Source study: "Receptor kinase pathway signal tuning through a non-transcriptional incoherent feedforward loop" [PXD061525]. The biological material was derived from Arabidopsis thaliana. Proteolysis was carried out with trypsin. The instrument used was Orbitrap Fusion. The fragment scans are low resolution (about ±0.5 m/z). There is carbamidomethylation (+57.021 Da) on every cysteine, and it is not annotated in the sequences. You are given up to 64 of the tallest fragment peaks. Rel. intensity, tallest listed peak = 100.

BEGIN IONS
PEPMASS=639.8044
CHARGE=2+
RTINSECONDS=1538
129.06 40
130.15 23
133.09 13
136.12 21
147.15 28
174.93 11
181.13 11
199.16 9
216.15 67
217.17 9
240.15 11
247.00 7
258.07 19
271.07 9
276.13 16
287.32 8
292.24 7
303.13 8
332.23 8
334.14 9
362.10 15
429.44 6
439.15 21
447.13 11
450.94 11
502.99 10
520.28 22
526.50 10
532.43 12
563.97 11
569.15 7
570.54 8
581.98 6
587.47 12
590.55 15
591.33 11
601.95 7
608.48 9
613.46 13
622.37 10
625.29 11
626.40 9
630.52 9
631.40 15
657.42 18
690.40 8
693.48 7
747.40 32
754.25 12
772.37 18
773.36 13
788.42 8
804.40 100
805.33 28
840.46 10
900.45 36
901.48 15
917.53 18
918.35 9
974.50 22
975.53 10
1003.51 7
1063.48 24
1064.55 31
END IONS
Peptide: SQYKDAFYEK
Chance of being right: 99%
Other candidates: nothing close
Mods: none | Molecular formula: C59H83N13O19 | Precursor error: +1.1 ppm | Explained intensity: 38% | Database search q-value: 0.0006 | Residues whose order the peaks leave open: S1-Q2
Peaks accounted for:
y1-H2O 129.06
imm Y 136.12
y1 147.15
b2-NH3 199.16
b2 216.15
y2 276.13
b3-NH3 362.10
y3 439.15
y7++ 450.94
y8++ 532.43
y4-NH3 569.15
b5 622.37
y5 657.42
b6 693.48
y6 772.37
b7 840.46
y7 900.45
y7 13C 901.48
b8 1003.51
y8 1063.48